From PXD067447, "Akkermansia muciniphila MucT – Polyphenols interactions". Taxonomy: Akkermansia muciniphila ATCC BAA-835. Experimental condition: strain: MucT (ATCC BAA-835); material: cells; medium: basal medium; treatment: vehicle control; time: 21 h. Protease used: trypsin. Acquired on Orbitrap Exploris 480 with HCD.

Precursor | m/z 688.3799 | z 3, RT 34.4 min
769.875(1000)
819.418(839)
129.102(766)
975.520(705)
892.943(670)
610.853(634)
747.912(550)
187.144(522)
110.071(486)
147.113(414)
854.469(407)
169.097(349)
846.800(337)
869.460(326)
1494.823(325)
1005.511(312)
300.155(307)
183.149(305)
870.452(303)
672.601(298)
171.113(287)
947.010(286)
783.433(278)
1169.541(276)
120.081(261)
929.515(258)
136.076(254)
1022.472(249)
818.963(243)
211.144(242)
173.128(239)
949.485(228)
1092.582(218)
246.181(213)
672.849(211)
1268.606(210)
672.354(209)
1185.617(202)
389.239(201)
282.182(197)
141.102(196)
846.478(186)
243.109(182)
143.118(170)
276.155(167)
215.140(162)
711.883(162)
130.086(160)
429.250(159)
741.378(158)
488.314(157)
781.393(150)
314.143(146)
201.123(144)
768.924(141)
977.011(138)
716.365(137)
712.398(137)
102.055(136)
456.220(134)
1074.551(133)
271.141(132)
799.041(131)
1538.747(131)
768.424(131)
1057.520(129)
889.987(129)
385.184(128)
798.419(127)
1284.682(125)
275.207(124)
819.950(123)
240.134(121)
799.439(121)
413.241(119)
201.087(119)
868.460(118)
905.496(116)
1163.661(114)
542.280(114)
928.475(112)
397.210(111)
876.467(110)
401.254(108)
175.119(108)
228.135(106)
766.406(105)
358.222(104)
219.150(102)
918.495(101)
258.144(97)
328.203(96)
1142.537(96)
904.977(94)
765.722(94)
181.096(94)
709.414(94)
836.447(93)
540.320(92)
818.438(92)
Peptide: LGGGAAAAPIVKEFFETEKK
Probability: 99%
Theoretical neutral mass: 2062.1099 Da
Intensity explained: 28%
Backbone bonds with an ion: 13 of 19
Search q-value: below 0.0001
Protein's organism: Akkermansia muciniphila
Residues whose order the peaks leave open: P9-I10, F14-E18
Marked peaks: 102.055 is imm E, 120.081 is imm F, 129.102 is y1-H2O, 130.086 is y1-NH3, 143.118 is a2, 147.113 is y1, 171.113 is b2, 228.135 is b3, 240.134 is int AAP, 243.109 is int GGGA, 271.141 is int GAAA, 275.207 is y2, 747.912 is y12^2, 783.433 is y13^2, 854.469 is y15^2, 889.987 is y16^2, 918.495 is y17^2, 928.475 is y7, 947.010 is y18^2, 975.520 is y19^2, 1057.520 is y8, 1185.617 is y9, 1284.682 is y10, 1494.823 is y12
Likely co-fragmented peptide: APIFVGGGVVFGPRPCDYSK (3+, m/z 689.35): 169.097 is b2, 282.182 is b3, 397.210 is y3, 429.250 is b4, 1022.472 is y9, 1169.541 is y10, 1268.606 is y11, 1538.747 is y15